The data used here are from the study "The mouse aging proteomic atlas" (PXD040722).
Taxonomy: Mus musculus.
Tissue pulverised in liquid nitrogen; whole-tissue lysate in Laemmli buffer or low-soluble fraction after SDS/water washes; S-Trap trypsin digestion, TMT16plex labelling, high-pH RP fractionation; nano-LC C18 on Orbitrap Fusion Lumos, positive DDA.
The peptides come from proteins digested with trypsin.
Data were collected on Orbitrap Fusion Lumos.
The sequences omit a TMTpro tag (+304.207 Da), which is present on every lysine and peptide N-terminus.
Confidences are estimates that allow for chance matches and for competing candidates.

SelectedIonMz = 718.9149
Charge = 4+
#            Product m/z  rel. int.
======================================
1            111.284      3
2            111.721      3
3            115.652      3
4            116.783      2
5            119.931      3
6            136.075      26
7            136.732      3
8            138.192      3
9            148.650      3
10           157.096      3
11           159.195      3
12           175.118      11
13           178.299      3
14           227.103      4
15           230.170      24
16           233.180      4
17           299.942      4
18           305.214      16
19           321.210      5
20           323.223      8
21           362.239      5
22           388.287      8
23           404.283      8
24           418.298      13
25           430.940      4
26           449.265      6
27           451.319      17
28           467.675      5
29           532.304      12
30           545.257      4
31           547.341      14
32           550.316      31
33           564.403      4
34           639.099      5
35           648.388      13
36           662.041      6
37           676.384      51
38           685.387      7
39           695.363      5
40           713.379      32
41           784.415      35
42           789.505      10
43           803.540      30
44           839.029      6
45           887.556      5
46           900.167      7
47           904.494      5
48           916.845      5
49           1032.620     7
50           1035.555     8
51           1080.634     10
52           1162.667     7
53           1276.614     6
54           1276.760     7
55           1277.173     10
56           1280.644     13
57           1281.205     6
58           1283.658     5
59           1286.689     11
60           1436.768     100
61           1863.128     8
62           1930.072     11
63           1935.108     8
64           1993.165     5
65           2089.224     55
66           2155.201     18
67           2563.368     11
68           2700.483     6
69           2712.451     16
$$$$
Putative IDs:
* GSTYAPEGEVLKNDKPVR - 0.99
Theoretical neutral mass: 2871.6276 Da
Precursor error: +1.0 ppm
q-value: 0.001
Protein's organism: Mus musculus
Peak labels: 136.075 is Imm-Y, 175.118 is y1, 305.214 is intact tag, 362.239 is b1, 449.265 is b2, 532.304 is b3-H2O, 550.316 is b3, 685.387 is a4, 695.363 is b4-H2O, 713.379 is b4, 784.415 is b5, 789.505 is y8^2, 803.540 is y4, 839.029 is y9^2, 1032.620 is y6, 1035.555 is b14^2, 1080.634 is y14^2, 1863.128 is y11, 2089.224 is y13